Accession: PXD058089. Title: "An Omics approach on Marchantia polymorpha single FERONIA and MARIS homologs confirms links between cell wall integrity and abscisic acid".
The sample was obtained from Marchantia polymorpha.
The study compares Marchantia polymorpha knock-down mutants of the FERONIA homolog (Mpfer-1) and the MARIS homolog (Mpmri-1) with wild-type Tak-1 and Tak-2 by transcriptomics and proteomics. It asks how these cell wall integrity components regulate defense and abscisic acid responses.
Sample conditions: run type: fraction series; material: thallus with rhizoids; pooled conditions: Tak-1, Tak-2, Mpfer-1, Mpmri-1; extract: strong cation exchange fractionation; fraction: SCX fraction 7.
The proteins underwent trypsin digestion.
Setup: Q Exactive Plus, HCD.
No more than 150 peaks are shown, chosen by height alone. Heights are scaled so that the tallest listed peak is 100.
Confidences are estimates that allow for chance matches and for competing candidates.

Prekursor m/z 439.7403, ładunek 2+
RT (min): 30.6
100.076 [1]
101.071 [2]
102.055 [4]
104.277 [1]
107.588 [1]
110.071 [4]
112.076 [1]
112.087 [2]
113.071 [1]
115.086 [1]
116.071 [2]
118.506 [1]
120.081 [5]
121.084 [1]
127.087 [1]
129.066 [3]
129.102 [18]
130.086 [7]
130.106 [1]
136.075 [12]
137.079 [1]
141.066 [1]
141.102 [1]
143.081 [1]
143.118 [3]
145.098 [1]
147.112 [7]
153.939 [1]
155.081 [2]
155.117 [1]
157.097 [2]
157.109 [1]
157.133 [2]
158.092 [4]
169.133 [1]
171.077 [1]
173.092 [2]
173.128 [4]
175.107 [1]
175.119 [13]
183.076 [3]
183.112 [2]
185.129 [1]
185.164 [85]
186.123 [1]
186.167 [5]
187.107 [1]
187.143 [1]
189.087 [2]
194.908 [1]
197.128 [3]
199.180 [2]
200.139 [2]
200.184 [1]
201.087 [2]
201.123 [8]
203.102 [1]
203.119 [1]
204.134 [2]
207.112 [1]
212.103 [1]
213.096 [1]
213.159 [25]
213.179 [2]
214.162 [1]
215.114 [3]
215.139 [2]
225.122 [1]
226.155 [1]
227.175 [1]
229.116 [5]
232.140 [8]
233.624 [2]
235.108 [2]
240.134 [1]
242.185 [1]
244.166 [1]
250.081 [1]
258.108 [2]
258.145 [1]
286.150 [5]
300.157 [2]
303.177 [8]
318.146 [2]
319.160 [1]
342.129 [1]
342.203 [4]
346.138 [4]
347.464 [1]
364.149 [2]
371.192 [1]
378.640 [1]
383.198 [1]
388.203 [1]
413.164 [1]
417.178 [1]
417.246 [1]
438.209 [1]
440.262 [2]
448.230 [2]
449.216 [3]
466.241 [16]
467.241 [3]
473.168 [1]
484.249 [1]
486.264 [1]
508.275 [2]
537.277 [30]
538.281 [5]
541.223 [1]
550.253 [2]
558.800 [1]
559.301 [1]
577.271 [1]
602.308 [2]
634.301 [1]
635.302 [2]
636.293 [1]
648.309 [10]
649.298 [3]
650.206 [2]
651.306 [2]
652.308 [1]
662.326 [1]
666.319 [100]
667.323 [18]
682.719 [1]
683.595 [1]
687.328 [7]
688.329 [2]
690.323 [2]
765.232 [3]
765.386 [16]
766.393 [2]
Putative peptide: LVEAYAGR
Probability: 99%
Mods: none
Precursor mass error: +0.3 ppm
Explained intensity: 72%
Backbone bonds with an ion: 7 of 7
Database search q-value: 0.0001
Observed mass: 877.466 Da
What each peak is: 101.071 = int AG-CO; 102.055 = Imm-E; 112.087 = Imm-R-NH3; 129.066 = int AG; 136.075 = Imm-Y; 137.079 = Imm-Y M+1; 157.109 = y1-H2O; 158.092 = y1-NH3; 173.092 = int EA-CO; 175.119 = y1; 183.076 = int EA-H2O; 185.164 = a2; 186.167 = a2 M+1; 201.087 = int EA; 201.123 = int VE-CO; 207.112 = int AY-CO; 213.159 = b2; 214.162 = b2 M+1; 215.114 = y2-NH3; 229.116 = int VE; 232.140 = y2; 233.624 = y4 2+; 235.108 = int AY; 286.150 = y3-NH3; 300.157 = int VEA; 303.177 = y3; 342.203 = b3; 346.138 = int EAY-H2O; 364.149 = int EAY; 383.198 = y7 2+; 448.230 = y4-H2O; 449.216 = y4-NH3; 466.241 = y4; 467.241 = y4 M+1; 537.277 = y5; 538.281 = y5 M+1; 648.309 = y6-H2O; 649.298 = y6-NH3; 666.319 = y6; 667.323 = y6 M+1; 765.386 = y7; 766.393 = y7 M+1